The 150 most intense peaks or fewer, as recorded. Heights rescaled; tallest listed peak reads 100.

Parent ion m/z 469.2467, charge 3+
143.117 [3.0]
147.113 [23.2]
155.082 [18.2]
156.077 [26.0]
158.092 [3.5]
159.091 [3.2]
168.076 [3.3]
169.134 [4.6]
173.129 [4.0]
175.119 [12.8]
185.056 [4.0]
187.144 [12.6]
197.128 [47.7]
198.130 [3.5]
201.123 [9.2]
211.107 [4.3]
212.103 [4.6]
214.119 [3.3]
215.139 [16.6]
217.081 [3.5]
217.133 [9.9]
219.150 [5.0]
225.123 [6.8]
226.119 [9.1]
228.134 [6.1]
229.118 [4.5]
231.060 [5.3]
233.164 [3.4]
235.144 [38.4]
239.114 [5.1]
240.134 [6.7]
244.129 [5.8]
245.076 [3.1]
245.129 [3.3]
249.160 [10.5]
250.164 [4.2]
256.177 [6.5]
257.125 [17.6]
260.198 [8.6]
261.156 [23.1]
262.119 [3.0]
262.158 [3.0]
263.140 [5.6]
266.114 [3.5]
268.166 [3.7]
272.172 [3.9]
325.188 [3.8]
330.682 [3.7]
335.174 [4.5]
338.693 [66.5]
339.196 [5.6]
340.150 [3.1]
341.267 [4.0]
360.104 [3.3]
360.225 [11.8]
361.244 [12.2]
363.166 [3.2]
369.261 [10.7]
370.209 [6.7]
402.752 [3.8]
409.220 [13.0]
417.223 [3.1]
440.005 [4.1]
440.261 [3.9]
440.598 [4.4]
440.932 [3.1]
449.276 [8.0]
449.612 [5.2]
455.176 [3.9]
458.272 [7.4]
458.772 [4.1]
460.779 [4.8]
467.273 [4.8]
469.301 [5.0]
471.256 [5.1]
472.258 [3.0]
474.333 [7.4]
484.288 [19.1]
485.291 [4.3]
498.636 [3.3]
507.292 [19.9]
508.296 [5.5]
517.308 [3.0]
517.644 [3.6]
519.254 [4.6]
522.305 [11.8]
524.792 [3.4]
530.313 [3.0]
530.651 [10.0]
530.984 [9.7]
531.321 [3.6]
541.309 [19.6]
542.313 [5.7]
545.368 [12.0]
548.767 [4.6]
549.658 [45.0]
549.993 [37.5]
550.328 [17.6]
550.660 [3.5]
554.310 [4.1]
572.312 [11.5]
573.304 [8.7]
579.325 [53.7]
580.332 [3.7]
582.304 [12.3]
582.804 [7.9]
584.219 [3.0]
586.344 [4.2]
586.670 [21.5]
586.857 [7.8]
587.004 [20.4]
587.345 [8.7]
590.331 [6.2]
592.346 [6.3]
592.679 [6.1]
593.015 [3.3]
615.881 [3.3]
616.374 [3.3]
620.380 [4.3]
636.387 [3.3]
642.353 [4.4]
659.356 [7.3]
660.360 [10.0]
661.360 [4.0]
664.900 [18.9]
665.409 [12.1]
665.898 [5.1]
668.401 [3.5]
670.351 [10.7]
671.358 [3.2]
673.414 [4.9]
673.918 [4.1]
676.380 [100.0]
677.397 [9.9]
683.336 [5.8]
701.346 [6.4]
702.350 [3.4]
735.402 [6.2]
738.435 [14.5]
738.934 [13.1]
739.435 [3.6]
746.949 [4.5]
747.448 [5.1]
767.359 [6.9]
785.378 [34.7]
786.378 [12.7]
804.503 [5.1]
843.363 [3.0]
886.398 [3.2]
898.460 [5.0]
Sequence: EIDDEKMALTLK [highly likely, 90%]
PTMs: none; Molecular formula: C60H104N14O22S; Theoretical neutral mass: 1404.7170 Da; Share of listed intensity explained: 11%; Cleavages seen: 9 of 11; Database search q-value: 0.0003; Measured neutral mass: 1404.718 Da; Residues the ladder does not order: E1-I2, K6-M7
Peak assignments:
m/z 147.113: y1+
m/z 215.139: a2+
m/z 225.123: b2-H2O+
m/z 260.198: y2+
m/z 340.150: b3-H2O+
m/z 361.244: y3+
m/z 402.752: y7++
m/z 455.176: b4-H2O+
m/z 458.272: y8-H2O++
m/z 458.772: y8-H2O++ isotope
m/z 467.273: y8++
m/z 474.333: y4+
m/z 524.792: y9++
m/z 545.368: y5+
m/z 573.304: y10-H2O++
m/z 582.304: y10++
m/z 582.804: y10++ isotope
m/z 584.219: b5-H2O+
m/z 804.503: y7+
m/z 843.363: b7-H2O+
Looks chimeric with: YVPGISFR (2+, m/z 469.76): y1+ 175.119, b2+ 263.140, y3+ 409.220, y4+ 522.305, y5+ 579.325, y6+ 676.380

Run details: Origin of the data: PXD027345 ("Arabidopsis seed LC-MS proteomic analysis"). Derived from Arabidopsis thaliana. Conditions of this sample: strain: Columbia-0; material: germinating seeds; genotype: wild type; extract: total protein, chloroform/methanol precipitation, tryptic digest. The sample was digested using trypsin. Spectra were acquired by HCD fragmentation; the instrument was Q Exactive HF.